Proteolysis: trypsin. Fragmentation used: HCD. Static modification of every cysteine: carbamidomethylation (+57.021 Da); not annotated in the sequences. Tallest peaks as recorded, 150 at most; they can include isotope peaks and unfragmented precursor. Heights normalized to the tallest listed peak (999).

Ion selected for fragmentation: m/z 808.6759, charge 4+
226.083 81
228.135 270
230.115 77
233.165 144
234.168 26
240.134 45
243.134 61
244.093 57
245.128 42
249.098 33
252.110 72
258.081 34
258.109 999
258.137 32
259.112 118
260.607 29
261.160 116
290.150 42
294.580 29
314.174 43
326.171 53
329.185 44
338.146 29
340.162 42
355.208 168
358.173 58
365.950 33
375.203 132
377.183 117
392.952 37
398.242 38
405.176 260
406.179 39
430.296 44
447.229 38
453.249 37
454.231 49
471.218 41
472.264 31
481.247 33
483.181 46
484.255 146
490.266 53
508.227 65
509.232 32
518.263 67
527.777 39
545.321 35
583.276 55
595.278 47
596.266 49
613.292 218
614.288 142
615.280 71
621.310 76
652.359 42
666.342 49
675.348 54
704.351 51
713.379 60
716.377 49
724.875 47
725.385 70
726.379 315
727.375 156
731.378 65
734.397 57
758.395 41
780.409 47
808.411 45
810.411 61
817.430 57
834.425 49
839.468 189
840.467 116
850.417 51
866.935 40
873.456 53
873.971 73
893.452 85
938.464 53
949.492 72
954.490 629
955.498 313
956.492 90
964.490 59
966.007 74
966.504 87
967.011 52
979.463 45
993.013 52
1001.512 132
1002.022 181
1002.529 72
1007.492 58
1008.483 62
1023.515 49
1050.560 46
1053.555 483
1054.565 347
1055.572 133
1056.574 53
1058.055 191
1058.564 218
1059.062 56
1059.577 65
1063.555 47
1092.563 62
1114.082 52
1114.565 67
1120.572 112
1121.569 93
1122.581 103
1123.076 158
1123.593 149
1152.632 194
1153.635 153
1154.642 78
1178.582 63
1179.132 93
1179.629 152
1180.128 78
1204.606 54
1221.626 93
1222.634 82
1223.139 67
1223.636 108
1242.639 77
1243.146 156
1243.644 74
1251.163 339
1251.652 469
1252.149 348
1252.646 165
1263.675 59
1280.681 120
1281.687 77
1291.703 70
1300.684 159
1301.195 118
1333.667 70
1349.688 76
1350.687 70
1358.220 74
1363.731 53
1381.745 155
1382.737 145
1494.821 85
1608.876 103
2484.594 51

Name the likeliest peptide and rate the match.
DAAFLNVGSLELAANHNITQVVDILEEHAK (near certain, 99%)

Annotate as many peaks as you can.
m/z 355.208: y3 +HAK
m/z 484.255: y4 +E
m/z 613.292: y5 +E
m/z 726.379: y6 +L
m/z 839.468: y7 +I
m/z 954.490: y8 +D
m/z 1053.555: y9 +V
m/z 1152.632: y10 +V
m/z 1280.681: y11 +Q
m/z 1381.745: y12 +T
m/z 1494.821: y13 +I
m/z 1608.876: y14 +N
m/z 873.456: y15^2 +H
m/z 966.007: y17^2 +AN
m/z 1001.512: y18^2 +A
m/z 1058.055: y19^2 +L
m/z 1122.581: y20^2 +E
m/z 1179.132: y21^2 +L
m/z 1251.163: y23^2 +GS
m/z 834.425: y23^3
m/z 1300.684: y24^2 +V
m/z 258.109: b3 +DAA
m/z 405.176: b4 +F
m/z 518.263: b5 +L
m/z 731.378: b7 +NV
m/z 595.278: y5-18
m/z 596.266: y5-17
m/z 1263.675: y11-17
m/z 1363.731: y12-18
m/z 993.013: y18-17^2
m/z 1114.082: y20-17^2
m/z 1242.639: y23-17^2
m/z 1291.703: y24-18^2
m/z 615.280: b6-17
m/z 230.115: a3
m/z 377.183: a4
m/z 490.266: a5
m/z 228.135: int. LN
m/z 233.165: int. FL-28
m/z 243.134: int. LE
m/z 252.110: int. NH
m/z 261.160: int. FL
m/z 290.150: int. AAF
m/z 314.174: int. ELA
m/z 329.185: int. NIT
m/z 338.146: int. EHA
m/z 358.173: int. NVGS
m/z 375.203: int. FLN
m/z 509.232: int. LEEH
m/z 234.168: int. FL-28+i
m/z 259.112: b3+i
m/z 406.179: b4+i
m/z 840.467: y7+i
m/z 955.498: y8+i
m/z 966.504: y17^2+i
m/z 967.011: y17^2+2i
m/z 1002.022: y18^2+i
m/z 1002.529: y18^2+2i
m/z 1054.565: y9+i
m/z 1055.572: y9+2i
m/z 1056.574: y9+3i
m/z 1058.564: y19^2+i
m/z 1059.062: y19^2+2i
m/z 1123.076: y20^2+i
m/z 1153.635: y10+i
m/z 1154.642: y10+2i
m/z 1179.629: y21^2+i
m/z 1180.128: y21^2+2i
m/z 1243.146: y23-17^2+i
m/z 1243.644: y23-17^2+2i
m/z 1281.687: y11+i
m/z 1301.195: y24^2+i
m/z 1382.737: y12+i

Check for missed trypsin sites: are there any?
Zero.

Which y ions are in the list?
y3, y4, y5, y6, y7, y8, y9, y10, y11, y12, y13, y14, y15, y17, y18, y19, y20, y21, y23 and y24.

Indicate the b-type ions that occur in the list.
b3, b4, b5 and b7.

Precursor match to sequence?
Error in ppm: +5.4 (calculated m/z 808.6716).